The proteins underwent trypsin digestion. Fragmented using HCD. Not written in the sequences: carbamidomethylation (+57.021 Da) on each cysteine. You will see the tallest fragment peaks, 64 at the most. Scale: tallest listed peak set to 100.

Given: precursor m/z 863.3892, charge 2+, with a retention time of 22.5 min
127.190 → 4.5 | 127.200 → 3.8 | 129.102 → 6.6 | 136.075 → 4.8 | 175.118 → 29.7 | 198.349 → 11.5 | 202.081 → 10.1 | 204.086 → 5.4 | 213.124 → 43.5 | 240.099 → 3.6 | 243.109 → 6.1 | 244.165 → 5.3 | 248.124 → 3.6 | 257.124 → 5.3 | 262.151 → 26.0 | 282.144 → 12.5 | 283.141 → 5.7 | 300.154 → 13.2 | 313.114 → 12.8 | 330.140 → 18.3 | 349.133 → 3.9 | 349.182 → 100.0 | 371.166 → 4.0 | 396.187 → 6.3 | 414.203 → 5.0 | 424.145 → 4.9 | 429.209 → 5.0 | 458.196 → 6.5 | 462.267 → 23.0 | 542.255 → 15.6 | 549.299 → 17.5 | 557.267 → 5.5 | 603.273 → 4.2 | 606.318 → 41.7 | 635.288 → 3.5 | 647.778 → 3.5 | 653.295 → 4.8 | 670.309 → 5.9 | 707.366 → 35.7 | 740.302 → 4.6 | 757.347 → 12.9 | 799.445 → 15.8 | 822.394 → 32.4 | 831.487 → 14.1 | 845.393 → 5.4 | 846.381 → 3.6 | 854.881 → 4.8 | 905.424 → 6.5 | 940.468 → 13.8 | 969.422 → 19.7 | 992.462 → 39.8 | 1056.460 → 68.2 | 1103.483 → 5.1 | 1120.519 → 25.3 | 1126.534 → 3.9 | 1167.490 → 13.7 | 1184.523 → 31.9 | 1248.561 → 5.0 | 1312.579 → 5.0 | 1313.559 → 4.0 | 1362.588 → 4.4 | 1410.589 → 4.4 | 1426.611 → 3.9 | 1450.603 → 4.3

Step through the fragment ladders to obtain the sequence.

In neutral form, the 2+ precursor at m/z 863.3892 has a mass of 1724.764 Da.

y ions in order from the C-terminus, measured from water plus a proton (19.018):
y1 175.118: +156.100 = R
y2 262.151: +87.033 = S
y3 349.182: +87.031 = S
y4 462.267: +113.085 = L/I
y5 549.299: +87.032 = S
y6 606.318: +57.019 = G
y7 707.366: +101.048 = T
y8 822.394: +115.028 = D
y9 969.422: +147.028 = M(+15.99)
y10 1056.460: +87.038 = S
y11 1184.523: +128.063 = Q
y12 1312.579: +128.056 = Q
y13 1426.611: +114.032 = N
From the last y ion to the intact peptide (MH+): 299.16 = a mass that would fit L/I + W

b series, read from the N-terminus, beginning at a proton (1.007):
b? 213.124: +212.117 = residues not identified by this step
b? 300.154: +87.030 = S
b? 414.203: +114.049 = N
b? 542.255: +128.052 = Q
b? 670.309: +128.054 = Q
b? 757.347: +87.038 = S

That gives {212.117}SNQQSM[Oxidation]DTGSLSSR; these steps do not settle the rest. L stands for leucine or isoleucine, which have the same mass.

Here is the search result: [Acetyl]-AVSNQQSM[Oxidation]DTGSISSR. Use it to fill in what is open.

- [Acetyl]-AV: calculated 212.116, observed 212.117
Its calculated mass is 1724.764 Da, and the precursor gives 1724.764.

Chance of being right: 99%
Peak labels:
349.182,y3
1056.460,y10
213.124,b2
606.318,y6
992.462,y10-CH4SO
707.366,y7
822.394,y8
1184.523,y11
175.118,y1
262.151,y2
1120.519,y11-CH4SO
462.267,y4
969.422,y9
330.140,int(SNQ)
549.299,y5
542.255,b5
1167.490,y11-NH3
300.154,b3
757.347,b7
282.144,b3-H2O
202.081,int(SN)
458.196,int(SNQQ)
396.187,b4-H2O
243.109,int(NQ)
670.309,b6
257.124,int(QQ)
414.203,b4
429.209,int(VSNQ)
1312.579,y12
653.295,b6-NH3
854.881,prec-NH3²⁺
371.166,int(NQQ)
1426.611,y13